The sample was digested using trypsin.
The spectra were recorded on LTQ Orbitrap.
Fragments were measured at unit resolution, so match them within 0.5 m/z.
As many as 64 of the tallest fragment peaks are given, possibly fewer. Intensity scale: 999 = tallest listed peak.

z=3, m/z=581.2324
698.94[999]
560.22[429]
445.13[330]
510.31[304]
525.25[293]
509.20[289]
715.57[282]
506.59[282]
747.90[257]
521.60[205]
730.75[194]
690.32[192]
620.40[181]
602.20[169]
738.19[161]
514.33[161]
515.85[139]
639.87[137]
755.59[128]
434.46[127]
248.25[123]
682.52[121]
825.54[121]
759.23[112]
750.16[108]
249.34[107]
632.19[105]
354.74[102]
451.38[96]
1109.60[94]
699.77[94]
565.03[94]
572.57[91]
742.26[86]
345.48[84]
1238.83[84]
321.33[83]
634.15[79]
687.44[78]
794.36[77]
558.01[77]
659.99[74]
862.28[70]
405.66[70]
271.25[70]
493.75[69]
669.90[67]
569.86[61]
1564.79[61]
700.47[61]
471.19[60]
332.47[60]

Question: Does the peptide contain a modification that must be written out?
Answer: Yes, the peptide is modified: phosphorylation on S5 and oxidation on M9.

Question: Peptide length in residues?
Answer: It contains 15 residues.

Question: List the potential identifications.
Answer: GRGGS(+79.97)QDDM(+15.99)DIHETK (prob. 0.99)

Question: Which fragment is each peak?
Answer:
248.25	y2
271.25	b3
445.13	y7^2
493.75	y8-H2O^2
509.20	b10-H3PO4^2
510.31	y13^3
514.33	y4
525.25	b6-H3PO4
560.22	y9^2
634.15	b12-H3PO4^2
687.44	y12-H3PO4^2
698.94	b13-H3PO4^2
738.19	b7
742.26	y6
747.90	b13^2

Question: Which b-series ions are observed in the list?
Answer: b3, b7 and b13.